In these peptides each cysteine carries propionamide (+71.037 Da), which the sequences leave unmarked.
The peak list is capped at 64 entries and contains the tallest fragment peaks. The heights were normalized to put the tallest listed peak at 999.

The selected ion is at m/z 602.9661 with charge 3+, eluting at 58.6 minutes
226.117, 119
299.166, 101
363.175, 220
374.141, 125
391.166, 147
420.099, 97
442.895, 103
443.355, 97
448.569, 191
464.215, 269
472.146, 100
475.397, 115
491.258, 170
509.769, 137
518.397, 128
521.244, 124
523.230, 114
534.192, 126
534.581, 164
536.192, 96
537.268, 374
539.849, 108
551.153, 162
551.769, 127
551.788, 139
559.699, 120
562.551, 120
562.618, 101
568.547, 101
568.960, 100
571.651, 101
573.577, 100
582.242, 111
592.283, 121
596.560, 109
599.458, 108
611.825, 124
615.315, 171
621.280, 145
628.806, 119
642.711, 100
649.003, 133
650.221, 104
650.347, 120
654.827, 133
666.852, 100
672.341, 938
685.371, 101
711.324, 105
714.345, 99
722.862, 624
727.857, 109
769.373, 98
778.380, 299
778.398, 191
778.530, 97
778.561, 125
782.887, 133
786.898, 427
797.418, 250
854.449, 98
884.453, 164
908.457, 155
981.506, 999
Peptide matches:
* SFQTPQHPSFLFQDK, probability 0.99
Modifications: none
Calculated mass: 1805.8737 Da
Bond coverage: 8 of 14
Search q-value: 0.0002
From protein: Galectin-3-binding protein (LGALS3BP, Q08380)
Observed mass: 1805.876 Da
Residues the ladder does not order: S1-F2, P5-H7, F12-K15
Peak annotations: b4 (464.215); y8^2 (491.258); y4 (537.268); y5 (650.347); y11^2 (672.341); y12-NH3^2 (714.345); y12^2 (722.862); y13-NH3^2 (778.380); y13^2 (786.898); y6 (797.418); y7 (884.453); y8 (981.506)

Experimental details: The sample derives from Homo sapiens. Sample conditions: material: cerebral cortex; clinical group: Alzheimer disease; extract: sarkosyl-insoluble fraction. Protein digestion was performed with trypsin. Instrument: timsTOF Pro.